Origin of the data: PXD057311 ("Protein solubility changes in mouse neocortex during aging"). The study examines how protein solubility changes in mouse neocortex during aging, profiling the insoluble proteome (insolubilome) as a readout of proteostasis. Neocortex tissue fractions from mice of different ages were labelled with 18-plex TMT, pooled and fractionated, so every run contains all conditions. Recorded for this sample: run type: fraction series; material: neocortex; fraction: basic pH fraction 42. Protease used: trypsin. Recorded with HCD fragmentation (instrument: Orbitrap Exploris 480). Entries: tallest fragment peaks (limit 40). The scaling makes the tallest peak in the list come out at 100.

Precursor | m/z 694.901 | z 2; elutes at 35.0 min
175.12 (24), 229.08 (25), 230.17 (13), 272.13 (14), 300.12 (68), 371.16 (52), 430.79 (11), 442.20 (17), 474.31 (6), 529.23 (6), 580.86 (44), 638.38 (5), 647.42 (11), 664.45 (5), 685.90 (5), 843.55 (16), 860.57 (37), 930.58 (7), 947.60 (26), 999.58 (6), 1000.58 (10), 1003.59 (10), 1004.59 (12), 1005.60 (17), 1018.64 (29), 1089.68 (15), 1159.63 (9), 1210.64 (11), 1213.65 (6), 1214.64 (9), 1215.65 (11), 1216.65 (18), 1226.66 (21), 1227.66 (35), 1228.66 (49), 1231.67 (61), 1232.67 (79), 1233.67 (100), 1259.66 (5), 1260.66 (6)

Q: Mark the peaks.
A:
* 175.12 = y1
* 229.08 = b2
* 272.13 = a3
* 300.12 = b3
* 371.16 = b4
* 430.79 = y5 2+
* 442.20 = b5
* 474.31 = y6 2+
* 529.23 = b6
* 580.86 = y9 2+
* 638.38 = y10 2+
* 647.42 = y3-NH3
* 664.45 = y3
* 685.90 = parent-H2O 2+
* 843.55 = y5-NH3
* 860.57 = y5
* 930.58 = y6-NH3
* 947.60 = y6
* 1018.64 = y7
* 1089.68 = y8

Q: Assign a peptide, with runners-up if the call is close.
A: [+42.0106]-ADAAASPVGK[+304.2071]R
Probability correct: 0.99

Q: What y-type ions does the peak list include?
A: y1, y3, y5, y6, y7, y8, y9 and y10.

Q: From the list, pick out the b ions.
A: b2, b3, b4, b5 and b6.

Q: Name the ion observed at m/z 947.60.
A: That's y6 at m/z 947.60, in other words the last 6 residues (SPVGKR), charge 1+.